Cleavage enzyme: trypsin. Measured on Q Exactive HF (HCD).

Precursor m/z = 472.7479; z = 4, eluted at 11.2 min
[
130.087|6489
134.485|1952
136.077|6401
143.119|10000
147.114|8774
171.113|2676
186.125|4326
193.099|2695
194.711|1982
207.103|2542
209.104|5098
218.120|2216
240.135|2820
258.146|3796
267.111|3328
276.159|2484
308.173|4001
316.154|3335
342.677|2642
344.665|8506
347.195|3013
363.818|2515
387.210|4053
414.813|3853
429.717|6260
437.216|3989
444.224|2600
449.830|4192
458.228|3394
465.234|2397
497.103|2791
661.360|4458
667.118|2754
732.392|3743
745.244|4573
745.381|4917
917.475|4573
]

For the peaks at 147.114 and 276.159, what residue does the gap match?
Subtraction gives 129.045, which matches the residue mass of glutamate (E) (129.043).

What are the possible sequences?
VAHEINHGIGQAGKEAEK
Match confidence: firm, 99%

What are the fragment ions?
143.119 is a2; 147.114 is y1; 130.087 is y1-NH3; 429.717 is b8++; 209.104 is int(AH); 917.475 is y9; 661.360 is y6; 186.125 is int(GK); 308.173 is b3; 437.216 is b4; 258.146 is y2-H2O; 732.392 is y7; 458.228 is y4-H2O; 267.111 is int(HE); 347.195 is y3; 171.113 is b2; 276.159 is y2

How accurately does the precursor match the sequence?
Calculated m/z: 472.7472; error: +1.4 ppm.

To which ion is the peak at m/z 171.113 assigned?
That's b2 at m/z 171.113, in other words the first 2 residues (VA), charge 1+.

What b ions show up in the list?
b2, b3, b4 and b8.

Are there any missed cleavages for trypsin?
Missed cleavage count: 1; located after K14.